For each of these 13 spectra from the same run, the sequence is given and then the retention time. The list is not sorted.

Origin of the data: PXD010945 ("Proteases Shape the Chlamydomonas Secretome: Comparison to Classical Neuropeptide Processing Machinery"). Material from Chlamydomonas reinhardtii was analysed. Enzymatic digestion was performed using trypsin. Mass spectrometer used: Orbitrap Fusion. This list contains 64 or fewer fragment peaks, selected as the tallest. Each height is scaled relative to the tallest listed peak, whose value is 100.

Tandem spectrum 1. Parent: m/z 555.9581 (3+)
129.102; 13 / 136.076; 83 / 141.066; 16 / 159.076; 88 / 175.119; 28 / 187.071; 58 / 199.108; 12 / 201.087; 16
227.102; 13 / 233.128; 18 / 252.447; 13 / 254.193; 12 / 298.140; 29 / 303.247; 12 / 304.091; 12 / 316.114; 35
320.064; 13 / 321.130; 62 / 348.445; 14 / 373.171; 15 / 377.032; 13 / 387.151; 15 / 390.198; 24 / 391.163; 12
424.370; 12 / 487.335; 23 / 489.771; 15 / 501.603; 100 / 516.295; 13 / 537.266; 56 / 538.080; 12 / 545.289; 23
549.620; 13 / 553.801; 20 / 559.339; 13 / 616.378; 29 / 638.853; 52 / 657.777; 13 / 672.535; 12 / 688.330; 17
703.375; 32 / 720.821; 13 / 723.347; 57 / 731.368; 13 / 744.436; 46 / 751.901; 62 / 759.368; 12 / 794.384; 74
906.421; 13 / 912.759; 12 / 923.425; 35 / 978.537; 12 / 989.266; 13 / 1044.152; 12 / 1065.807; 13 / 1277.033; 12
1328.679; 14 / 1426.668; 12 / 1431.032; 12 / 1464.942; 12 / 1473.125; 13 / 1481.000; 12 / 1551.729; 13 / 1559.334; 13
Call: YPEAVQAYQEALKR (99%)
What each peak is: {"175.119": "y1", "487.335": "y4", "616.378": "y5", "744.436": "y6", "978.537": "y8", "489.771": "y8++", "553.801": "y9++", "638.853": "y11++", "703.375": "y12++", "751.901": "y13++", "501.603": "y13+++", "688.330": "b6", "759.368": "b7", "545.289": "y9-NH3++", "233.128": "a2", "731.368": "a7", "298.140": "PEA internal", "136.076": "immonium Y"}
Recorded at 72.6 min

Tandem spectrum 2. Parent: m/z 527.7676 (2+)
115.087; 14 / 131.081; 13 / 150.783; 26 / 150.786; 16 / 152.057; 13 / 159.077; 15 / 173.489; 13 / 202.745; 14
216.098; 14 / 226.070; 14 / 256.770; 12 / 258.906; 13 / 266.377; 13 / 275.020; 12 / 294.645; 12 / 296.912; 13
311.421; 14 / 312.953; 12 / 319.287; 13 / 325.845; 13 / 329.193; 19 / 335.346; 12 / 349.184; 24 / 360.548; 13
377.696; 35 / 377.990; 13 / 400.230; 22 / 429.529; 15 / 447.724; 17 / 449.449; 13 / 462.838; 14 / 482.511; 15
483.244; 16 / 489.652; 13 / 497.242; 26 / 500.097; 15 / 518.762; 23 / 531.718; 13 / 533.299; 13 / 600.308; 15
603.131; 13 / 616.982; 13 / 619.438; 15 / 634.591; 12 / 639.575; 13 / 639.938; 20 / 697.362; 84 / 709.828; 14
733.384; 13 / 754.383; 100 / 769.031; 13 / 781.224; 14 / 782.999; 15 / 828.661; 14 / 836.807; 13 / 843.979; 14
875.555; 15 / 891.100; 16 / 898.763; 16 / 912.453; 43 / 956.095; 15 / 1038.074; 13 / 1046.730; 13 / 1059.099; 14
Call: AAGTGPAEAGPR (99%)
What each peak is: {"329.193": "y3", "400.230": "y4", "600.308": "y6", "697.362": "y7", "349.184": "y7++", "754.383": "y8", "377.696": "y8++", "912.453": "y10", "447.724": "y10-H2O++", "483.244": "y11-H2O++", "115.087": "a2", "518.762": "precursor-H2O++", "216.098": "GTG internal"}
Recorded at 18.5 min

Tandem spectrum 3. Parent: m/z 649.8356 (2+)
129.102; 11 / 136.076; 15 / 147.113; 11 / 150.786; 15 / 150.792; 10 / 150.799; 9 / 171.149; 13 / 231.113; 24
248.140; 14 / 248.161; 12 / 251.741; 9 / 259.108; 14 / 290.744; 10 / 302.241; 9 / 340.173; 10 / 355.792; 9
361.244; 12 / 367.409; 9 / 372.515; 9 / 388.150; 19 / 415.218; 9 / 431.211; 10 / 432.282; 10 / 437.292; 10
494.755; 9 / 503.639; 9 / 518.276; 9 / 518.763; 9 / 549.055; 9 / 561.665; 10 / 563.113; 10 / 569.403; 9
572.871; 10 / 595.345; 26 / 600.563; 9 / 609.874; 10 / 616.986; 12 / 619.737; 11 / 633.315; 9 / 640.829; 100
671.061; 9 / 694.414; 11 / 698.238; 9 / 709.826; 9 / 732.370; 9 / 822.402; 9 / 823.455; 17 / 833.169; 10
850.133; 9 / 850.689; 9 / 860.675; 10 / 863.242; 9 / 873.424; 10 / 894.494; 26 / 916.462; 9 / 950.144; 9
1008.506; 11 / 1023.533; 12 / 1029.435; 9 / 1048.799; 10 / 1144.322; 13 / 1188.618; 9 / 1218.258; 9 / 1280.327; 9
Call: QFEAEVYALTK (99%)
What each peak is: {"147.113": "y1", "248.161": "y2", "361.244": "y3", "432.282": "y4", "595.345": "y5", "694.414": "y6", "823.455": "y7", "894.494": "y8", "1023.533": "y9", "129.102": "y1-H2O", "259.108": "b2-NH3", "388.150": "b3-NH3", "248.140": "a2", "640.829": "precursor-H2O++", "136.076": "immonium Y"}
Recorded at 84.1 min

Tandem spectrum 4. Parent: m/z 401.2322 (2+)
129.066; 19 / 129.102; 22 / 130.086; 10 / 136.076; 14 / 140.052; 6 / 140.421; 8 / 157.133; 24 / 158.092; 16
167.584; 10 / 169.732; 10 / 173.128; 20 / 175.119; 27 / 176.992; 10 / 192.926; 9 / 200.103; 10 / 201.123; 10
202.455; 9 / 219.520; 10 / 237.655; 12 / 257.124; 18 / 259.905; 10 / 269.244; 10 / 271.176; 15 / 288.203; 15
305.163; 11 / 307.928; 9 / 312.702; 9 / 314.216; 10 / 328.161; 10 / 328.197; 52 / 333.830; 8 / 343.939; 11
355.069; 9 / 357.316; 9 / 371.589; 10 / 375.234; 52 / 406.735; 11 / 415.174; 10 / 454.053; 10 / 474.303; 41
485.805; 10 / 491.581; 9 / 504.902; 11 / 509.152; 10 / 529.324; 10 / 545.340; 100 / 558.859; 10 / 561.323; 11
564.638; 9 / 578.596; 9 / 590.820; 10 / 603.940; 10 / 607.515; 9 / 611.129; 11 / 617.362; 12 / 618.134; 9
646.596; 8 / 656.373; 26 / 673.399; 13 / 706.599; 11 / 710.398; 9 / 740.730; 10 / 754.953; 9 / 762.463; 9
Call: GAQAVSLR (99%)
What each peak is: {"175.119": "y1", "288.203": "y2", "375.234": "y3", "474.303": "y4", "237.655": "y4++", "545.340": "y5", "673.399": "y6", "129.066": "b2", "257.124": "b3", "328.161": "b4", "158.092": "y1-NH3", "271.176": "y2-NH3", "656.373": "y6-NH3", "328.197": "y6-H2O++", "173.128": "SL-CO internal", "200.103": "AQ internal", "201.123": "SL internal"}
Recorded at 31.4 min

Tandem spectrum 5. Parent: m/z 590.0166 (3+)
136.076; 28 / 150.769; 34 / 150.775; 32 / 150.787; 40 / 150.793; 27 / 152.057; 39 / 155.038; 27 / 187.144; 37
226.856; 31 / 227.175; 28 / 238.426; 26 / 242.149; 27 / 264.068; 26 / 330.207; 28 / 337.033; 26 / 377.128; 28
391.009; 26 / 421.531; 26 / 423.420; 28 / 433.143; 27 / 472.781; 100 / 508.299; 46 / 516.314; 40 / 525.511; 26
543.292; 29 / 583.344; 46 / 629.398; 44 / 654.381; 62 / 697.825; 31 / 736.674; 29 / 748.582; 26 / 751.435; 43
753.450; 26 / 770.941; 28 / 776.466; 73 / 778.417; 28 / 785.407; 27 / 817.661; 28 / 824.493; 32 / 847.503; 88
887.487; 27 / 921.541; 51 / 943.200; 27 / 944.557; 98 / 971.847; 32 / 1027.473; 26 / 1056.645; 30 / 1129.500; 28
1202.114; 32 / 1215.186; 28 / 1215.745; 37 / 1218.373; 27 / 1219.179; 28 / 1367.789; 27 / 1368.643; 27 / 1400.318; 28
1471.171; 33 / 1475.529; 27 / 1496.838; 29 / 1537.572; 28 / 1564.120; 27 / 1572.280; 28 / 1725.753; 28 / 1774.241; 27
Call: LLVQEAVAPAFLQQLK (99%)
What each peak is: {"516.314": "y4", "629.398": "y5", "776.466": "y6", "847.503": "y7", "944.557": "y8", "472.781": "y8++", "508.299": "y9++", "227.175": "b2", "583.344": "b5", "654.381": "b6", "753.450": "b7", "824.493": "b8", "921.541": "b9", "242.149": "AVA internal"}
Recorded at 111.6 min

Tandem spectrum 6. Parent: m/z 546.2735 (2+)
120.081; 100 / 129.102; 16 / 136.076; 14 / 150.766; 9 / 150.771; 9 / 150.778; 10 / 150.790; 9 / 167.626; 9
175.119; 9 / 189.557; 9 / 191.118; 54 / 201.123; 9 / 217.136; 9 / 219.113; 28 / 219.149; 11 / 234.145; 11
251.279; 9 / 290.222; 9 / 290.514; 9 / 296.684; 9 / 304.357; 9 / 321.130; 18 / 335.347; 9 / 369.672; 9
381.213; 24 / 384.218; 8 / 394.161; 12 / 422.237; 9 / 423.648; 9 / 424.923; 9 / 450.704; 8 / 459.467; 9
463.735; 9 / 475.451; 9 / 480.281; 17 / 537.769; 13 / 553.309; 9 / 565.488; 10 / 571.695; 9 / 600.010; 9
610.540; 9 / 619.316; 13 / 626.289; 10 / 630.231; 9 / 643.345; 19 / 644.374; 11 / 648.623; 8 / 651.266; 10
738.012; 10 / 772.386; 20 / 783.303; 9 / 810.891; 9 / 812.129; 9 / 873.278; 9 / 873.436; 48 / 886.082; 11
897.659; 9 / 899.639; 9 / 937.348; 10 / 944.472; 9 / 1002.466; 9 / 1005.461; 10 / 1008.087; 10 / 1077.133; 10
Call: FATEYVFSK (99%)
What each peak is: {"234.145": "y2", "381.213": "y3", "480.281": "y4", "643.345": "y5", "772.386": "y6", "873.436": "y7", "944.472": "y8", "219.113": "b2", "129.102": "y1-H2O", "463.735": "y8-H2O++", "191.118": "a2", "394.161": "TEY internal", "120.081": "immonium F", "136.076": "immonium Y"}
Recorded at 72.6 min

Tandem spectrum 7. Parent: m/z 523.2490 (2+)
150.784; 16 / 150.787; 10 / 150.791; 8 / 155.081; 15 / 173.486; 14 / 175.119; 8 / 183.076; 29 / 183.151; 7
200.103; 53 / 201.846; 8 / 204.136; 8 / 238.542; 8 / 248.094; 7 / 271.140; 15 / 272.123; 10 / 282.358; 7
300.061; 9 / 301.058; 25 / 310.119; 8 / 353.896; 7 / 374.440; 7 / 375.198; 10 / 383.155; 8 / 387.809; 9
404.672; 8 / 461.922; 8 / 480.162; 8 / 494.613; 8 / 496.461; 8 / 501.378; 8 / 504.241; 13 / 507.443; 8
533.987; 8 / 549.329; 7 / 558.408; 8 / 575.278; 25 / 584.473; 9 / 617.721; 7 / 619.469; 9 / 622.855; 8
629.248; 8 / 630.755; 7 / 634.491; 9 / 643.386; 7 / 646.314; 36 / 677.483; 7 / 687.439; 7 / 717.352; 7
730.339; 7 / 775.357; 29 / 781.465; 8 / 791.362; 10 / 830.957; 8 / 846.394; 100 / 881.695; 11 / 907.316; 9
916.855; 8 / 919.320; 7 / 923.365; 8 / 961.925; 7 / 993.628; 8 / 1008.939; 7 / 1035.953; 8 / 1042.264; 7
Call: AQAEAAEAER (99%)
What each peak is: {"175.119": "y1", "375.198": "y3", "504.241": "y4", "575.278": "y5", "646.314": "y6", "775.357": "y7", "846.394": "y8", "200.103": "b2", "271.140": "b3", "183.076": "b2-NH3", "383.155": "b4-NH3", "272.123": "AEA internal"}
Recorded at 14.2 min

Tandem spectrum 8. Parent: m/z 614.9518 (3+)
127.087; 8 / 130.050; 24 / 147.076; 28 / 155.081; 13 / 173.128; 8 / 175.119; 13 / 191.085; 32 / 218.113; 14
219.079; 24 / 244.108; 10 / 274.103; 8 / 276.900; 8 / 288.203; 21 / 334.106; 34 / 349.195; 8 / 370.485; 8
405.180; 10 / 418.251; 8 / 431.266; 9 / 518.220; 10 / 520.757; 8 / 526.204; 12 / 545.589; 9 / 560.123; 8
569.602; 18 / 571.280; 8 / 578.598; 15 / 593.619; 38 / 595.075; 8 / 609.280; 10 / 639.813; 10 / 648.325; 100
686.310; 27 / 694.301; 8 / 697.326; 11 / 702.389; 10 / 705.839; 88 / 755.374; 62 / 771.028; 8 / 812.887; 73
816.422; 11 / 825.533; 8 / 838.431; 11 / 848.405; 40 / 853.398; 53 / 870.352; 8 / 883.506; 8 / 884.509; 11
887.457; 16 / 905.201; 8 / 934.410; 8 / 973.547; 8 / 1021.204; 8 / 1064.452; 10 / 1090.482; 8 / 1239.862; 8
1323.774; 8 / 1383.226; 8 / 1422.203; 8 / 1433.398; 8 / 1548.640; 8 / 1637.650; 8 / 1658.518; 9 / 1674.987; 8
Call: M[+15.9949]ADVDGNGHIDREELR (99%)
What each peak is: {"175.119": "y1", "288.203": "y2", "702.389": "y5", "648.325": "y11++", "705.839": "y12++", "755.374": "y13++", "812.887": "y14++", "848.405": "y15++", "219.079": "b2", "334.106": "b3", "639.813": "y11-NH3++", "697.326": "y12-NH3++", "155.081": "b2-CH4SO", "191.085": "a2", "593.619": "precursor-CH4SO+++", "609.280": "precursor-NH3+++"}
Recorded at 38.1 min

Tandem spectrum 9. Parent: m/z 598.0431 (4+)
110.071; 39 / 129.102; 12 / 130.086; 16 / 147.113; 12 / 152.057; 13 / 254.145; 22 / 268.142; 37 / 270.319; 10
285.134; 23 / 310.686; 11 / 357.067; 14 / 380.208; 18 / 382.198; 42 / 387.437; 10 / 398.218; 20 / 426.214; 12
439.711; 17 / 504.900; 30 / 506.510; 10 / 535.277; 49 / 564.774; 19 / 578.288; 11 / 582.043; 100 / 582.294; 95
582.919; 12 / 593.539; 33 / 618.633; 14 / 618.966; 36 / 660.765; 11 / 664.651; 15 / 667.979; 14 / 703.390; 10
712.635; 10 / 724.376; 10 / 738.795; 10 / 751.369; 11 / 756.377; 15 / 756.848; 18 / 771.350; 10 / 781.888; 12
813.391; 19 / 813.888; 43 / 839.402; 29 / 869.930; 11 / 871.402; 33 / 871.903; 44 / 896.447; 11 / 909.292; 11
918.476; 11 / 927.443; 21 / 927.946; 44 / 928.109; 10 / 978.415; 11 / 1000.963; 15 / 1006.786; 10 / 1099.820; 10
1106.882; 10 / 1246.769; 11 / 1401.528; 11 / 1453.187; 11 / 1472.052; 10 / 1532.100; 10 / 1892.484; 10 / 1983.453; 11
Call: HFLHLDDFSRDELLDM[+15.9949]LEK (99%)
What each peak is: {"147.113": "y1", "756.377": "y12++", "813.888": "y13++", "871.402": "y14++", "927.946": "y15++", "618.966": "y15+++", "664.651": "y16+++", "751.369": "y18+++", "285.134": "b2", "398.218": "b3", "535.277": "b4", "268.142": "b4++", "382.198": "b6++", "439.711": "b7++", "756.848": "b12++", "504.900": "b12+++", "813.391": "b13++", "869.930": "b14++", "927.443": "b15++", "618.633": "b15+++", "1000.963": "b16++", "129.102": "y1-H2O", "130.086": "y1-NH3", "724.376": "y12-CH4SO++", "781.888": "y13-CH4SO++", "839.402": "y14-CH4SO++", "380.208": "b3-H2O", "582.043": "precursor-CH4SO++++", "593.539": "precursor-H2O++++", "110.071": "immonium H", "582.294": "precursor-CH4SO++++ isotope", "871.903": "y14++ isotope"}
Recorded at 104.5 min

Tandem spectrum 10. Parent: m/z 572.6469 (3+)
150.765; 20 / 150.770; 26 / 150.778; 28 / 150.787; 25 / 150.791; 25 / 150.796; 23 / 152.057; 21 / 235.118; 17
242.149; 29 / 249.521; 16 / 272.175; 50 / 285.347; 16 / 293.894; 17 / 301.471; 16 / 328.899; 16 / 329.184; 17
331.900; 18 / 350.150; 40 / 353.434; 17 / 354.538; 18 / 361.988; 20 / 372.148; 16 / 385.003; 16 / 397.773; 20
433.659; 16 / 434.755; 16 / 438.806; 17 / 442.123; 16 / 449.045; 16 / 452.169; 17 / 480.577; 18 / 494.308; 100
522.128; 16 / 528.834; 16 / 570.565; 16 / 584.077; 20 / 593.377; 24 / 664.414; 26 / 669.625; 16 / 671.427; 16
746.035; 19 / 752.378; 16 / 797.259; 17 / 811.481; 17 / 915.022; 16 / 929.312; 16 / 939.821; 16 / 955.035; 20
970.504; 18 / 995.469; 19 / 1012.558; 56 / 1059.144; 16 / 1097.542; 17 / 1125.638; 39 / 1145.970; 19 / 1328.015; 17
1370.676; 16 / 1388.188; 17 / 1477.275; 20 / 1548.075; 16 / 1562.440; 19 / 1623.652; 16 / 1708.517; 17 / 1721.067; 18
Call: GAIYWIGSGFAVPHLK (99%)
What each peak is: {"494.308": "y4", "593.377": "y5", "664.414": "y6", "811.481": "y7", "434.755": "y8++", "1012.558": "y10", "1125.638": "y11", "242.149": "b3"}
Recorded at 109.7 min

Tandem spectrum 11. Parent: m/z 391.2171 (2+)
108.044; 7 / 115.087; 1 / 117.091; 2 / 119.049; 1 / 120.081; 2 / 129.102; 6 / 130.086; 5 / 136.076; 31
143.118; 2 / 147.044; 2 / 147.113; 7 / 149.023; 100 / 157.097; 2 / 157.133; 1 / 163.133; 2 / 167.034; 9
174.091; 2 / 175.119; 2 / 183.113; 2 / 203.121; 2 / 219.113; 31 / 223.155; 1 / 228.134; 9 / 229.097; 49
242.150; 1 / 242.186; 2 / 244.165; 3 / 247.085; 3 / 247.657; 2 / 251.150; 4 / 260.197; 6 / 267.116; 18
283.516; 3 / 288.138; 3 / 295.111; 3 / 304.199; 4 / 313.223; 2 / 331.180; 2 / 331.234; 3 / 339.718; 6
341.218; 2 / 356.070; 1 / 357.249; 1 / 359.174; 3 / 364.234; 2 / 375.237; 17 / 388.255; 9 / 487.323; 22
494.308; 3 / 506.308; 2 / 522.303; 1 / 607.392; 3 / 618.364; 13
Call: YMVGALK (99%)
What each peak is: {"147.113": "y1", "260.197": "y2", "331.234": "y3", "388.255": "y4", "487.323": "y5", "244.165": "y5++", "618.364": "y6", "295.111": "b2", "129.102": "y1-H2O", "130.086": "y1-NH3", "242.186": "y2-H2O", "313.223": "y3-H2O", "267.116": "a2", "228.134": "VGA internal", "242.150": "GAL internal", "288.138": "MVG internal", "341.218": "VGAL internal", "359.174": "MVGA internal", "136.076": "immonium Y"}
Recorded at 52.0 min

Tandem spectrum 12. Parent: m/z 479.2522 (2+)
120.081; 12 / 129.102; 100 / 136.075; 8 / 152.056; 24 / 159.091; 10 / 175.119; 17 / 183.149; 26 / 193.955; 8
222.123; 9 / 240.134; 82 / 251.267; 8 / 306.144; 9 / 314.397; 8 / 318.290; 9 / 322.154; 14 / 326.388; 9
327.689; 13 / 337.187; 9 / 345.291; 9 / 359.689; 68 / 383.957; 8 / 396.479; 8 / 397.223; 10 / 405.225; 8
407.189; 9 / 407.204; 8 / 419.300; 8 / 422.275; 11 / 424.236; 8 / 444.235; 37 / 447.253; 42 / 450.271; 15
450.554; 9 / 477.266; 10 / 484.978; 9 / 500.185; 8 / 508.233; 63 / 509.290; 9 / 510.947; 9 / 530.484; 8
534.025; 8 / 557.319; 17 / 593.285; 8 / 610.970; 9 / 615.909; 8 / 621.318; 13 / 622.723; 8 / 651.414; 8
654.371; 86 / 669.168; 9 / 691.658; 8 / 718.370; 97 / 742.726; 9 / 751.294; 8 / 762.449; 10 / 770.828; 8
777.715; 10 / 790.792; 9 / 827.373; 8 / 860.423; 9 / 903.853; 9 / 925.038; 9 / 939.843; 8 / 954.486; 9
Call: [-17.0265]-QKPIWM[+15.9949]R (99%)
What each peak is: {"175.119": "y1", "322.154": "y2", "508.233": "y3", "621.318": "y4", "718.370": "y5", "359.689": "y5++", "240.134": "b2", "337.187": "b3", "450.271": "b4", "444.235": "y3-CH4SO", "557.319": "y4-CH4SO", "654.371": "y5-CH4SO", "327.689": "y5-CH4SO++", "222.123": "b2-H2O", "422.275": "a4", "447.253": "precursor-CH4SO++", "397.223": "PIW internal", "159.091": "immonium W"}
Recorded at 54.5 min

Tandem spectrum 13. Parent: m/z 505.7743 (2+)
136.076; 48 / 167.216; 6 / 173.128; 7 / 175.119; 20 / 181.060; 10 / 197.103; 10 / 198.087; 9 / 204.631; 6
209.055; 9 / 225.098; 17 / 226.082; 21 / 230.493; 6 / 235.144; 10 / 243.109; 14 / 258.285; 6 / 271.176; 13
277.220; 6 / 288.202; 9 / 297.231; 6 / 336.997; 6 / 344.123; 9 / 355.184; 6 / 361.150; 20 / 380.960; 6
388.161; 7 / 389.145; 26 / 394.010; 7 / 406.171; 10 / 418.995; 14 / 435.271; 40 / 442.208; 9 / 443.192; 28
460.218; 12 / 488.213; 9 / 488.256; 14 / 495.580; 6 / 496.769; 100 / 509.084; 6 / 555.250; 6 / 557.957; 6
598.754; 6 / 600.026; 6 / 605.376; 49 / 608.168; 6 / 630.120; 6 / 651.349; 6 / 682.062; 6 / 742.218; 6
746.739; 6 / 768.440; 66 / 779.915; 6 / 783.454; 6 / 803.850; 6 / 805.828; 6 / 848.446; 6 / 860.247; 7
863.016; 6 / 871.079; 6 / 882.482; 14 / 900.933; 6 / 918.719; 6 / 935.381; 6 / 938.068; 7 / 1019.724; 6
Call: QNYVAFLR (99%)
What each peak is: {"175.119": "y1", "288.202": "y2", "435.271": "y3", "605.376": "y5", "768.440": "y6", "882.482": "y7", "243.109": "b2", "406.171": "b3", "271.176": "y2-NH3", "225.098": "b2-H2O", "226.082": "b2-NH3", "388.161": "b3-H2O", "389.145": "b3-NH3", "488.213": "b4-NH3", "496.769": "precursor-H2O++", "136.076": "immonium Y"}
Recorded at 80.2 min